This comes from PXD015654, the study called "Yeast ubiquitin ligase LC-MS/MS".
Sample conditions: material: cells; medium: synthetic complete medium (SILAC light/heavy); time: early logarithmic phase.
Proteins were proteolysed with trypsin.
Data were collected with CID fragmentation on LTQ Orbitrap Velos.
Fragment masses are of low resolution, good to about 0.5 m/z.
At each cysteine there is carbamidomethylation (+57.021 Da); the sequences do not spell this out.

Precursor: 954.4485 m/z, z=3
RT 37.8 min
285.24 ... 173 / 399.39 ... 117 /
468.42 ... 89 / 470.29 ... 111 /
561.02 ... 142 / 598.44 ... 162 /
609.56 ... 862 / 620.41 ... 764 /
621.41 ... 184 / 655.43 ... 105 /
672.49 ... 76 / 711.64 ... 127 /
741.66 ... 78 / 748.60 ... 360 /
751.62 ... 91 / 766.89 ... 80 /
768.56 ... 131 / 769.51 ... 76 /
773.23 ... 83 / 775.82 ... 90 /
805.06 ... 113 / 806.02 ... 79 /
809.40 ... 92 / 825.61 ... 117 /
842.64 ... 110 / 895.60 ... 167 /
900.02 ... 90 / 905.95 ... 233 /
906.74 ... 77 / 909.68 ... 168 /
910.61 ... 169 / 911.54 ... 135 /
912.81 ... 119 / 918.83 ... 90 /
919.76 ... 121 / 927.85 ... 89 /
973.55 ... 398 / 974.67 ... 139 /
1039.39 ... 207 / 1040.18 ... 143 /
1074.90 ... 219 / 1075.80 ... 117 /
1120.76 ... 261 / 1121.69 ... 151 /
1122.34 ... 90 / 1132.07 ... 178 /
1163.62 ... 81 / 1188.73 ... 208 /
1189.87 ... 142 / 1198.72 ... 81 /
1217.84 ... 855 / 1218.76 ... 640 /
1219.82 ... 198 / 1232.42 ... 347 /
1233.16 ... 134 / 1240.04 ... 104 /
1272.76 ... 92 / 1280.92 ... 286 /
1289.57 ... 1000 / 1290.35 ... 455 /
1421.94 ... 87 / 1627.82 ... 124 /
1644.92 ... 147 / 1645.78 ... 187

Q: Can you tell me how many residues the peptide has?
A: 25 residues long.

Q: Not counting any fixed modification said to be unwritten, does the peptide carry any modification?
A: No.

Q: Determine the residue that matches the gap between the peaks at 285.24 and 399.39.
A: With a residue mass of 114.04, asparagine (N) matches the gap of 114.15.

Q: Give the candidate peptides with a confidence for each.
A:
#1 FHNSNNAGMPQNQGFPPQFKPYQGR (99%)

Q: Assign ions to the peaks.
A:
285.24: b(2)
399.39: b(3)
468.42: b(4)-18
561.02: y(9)^2+
598.44: y(15)^3+
609.56: y(10)^2+
620.41: y(5)
621.41: y(5) iso1
711.64: y(12)^2+
748.60: y(6)
775.82: y(13)^2+
842.64: b(8)
895.60: y(7)
973.55: b(9)
974.67: b(9) iso1
1039.39: y(18)^2+
1074.90: y(19)^2+
1120.76: y(9)
1188.73: y(21)^2+
1198.72: b(11)
1217.84: y(10)
1218.76: y(10) iso1
1232.42: y(22)^2+
1289.57: y(23)^2+
1421.94: y(12)
1627.82: b(15)-17
1644.92: b(15)
1645.78: b(15) iso1

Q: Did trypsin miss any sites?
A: It has none.

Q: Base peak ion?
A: The peak at m/z 1289.57 is the ion y(23)^2+, which here means the last 23 residues (NSNNAGMPQNQGFPPQFKPYQGR), charge 2+.

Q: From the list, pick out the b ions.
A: b2, b3, b8, b9, b11 and b15.